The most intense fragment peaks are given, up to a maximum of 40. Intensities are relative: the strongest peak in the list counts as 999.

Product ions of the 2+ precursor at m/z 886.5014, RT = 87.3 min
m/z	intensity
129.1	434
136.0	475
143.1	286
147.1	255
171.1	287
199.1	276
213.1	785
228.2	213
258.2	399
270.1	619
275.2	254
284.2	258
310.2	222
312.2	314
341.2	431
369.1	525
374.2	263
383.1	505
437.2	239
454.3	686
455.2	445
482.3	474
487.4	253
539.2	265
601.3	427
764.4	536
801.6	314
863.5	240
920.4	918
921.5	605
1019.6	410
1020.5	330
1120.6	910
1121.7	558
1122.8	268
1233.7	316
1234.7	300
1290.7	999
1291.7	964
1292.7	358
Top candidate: LGPDVGLTVGVYNLVQK
Probability correct: 99%
Elemental formula: C81H134N20O24 | Theoretical neutral mass: 1770.9880 Da | Error: +0.1 ppm | Bonds covered: 14 of 16 | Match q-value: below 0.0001 | Neutral mass: 1770.988 Da | Residues whose order the peaks leave open: L1-G2, P3-D4
Fragment annotation:
147.1: y1
275.2: y2
374.2: y3
487.4: y4
601.3: y5
764.4: y6
863.5: y7
920.4: y8
1019.6: y9
1120.6: y10
1233.7: y11
1290.7: y12
801.6: y15(2+)
171.1: b2
383.1: b4
482.3: b5
539.2: b6
129.1: y1-18
143.1: a2
454.3: a5
136.0: Y immonium
921.5: y8+i
1020.5: y9+i
1121.7: y10+i
1234.7: y11+i
1291.7: y12+i

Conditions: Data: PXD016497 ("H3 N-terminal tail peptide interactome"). Sample source (organism): Xenopus laevis. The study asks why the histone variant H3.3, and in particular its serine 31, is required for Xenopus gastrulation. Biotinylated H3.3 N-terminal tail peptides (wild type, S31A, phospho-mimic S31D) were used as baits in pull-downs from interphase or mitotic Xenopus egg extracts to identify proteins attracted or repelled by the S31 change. The sample: material: egg extract; extract: biotinylated H3.3 N-terminal tail peptide pull-down, streptavidin beads. The proteins were cleaved with trypsin. Instrument: Orbitrap Fusion; fragmentation: HCD. The fragment scans are low resolution (about ±0.5 m/z).